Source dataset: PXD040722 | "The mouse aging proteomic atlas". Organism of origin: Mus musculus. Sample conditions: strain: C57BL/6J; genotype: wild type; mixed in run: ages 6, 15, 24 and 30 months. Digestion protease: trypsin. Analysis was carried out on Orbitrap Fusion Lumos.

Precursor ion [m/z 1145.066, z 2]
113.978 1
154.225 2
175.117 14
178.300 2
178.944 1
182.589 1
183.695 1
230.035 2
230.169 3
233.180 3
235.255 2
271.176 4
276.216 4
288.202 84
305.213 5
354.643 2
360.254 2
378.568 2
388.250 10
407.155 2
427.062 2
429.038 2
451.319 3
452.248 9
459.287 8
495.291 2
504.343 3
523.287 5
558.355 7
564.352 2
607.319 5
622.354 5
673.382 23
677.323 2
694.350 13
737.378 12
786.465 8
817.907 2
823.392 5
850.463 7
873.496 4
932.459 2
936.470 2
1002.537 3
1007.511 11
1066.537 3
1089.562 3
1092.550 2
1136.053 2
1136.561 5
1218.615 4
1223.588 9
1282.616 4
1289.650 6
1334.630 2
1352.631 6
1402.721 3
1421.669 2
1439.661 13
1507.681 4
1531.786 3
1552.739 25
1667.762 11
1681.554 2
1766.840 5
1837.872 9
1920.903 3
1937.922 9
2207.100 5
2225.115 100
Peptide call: [TMTpro]-M[Oxidation]AVDISESEAIESGFDIR
Confidence in the match: very strong
Modifications: a TMTpro tag on the N-terminus and oxidation on M1; Elemental formula: C91[13C]7H158N22[15N]2O36S; Intensity explained: 67%; Bonds covered: 15 of 17; Source protein: Titin (Ttn, A2ASS6); Order not fixed by the main ion series: G14-D16
Explained peaks: 175.117 = y(1) +R, 288.202 = y(2) +I, 607.319 = y(5) +GFD, 694.350 = y(6) +S, 823.392 = y(7) +E, 936.470 = y(8) +I, 1007.511 = y(9) +A, 1136.561 = y(10) +E, 1223.588 = y(11) +S, 1352.631 = y(12) +E, 1439.661 = y(13) +S, 1552.739 = y(14) +I, 1667.762 = y(15) +D, 1766.840 = y(16) +V, 1837.872 = y(17) +A, 452.248 = b(1) +[TMTpro]-M[Oxidation], 523.287 = b(2) +A, 622.354 = b(3) +V, 737.378 = b(4) +D, 850.463 = b(5) +I, 1066.537 = b(7) +SE, 1282.616 = b(9) +SE, 271.176 = y(2)-NH3, 677.323 = y(6)-NH3, 1334.630 = y(12)-H2O, 459.287 = b(2)-CH4SO, 558.355 = b(3)-CH4SO, 673.382 = b(4)-CH4SO, 786.465 = b(5)-CH4SO, 873.496 = b(6)-CH4SO, 1002.537 = b(7)-CH4SO, 1218.615 = b(9)-CH4SO, 1289.650 = b(10)-CH4SO, 1531.786 = b(12)-CH4SO, 1937.922 = b(16)-CH4SO, 495.291 = a(2), 1136.053 = precursor-H2O 2+, 407.155 = int(SGFD), 305.213 = whole tag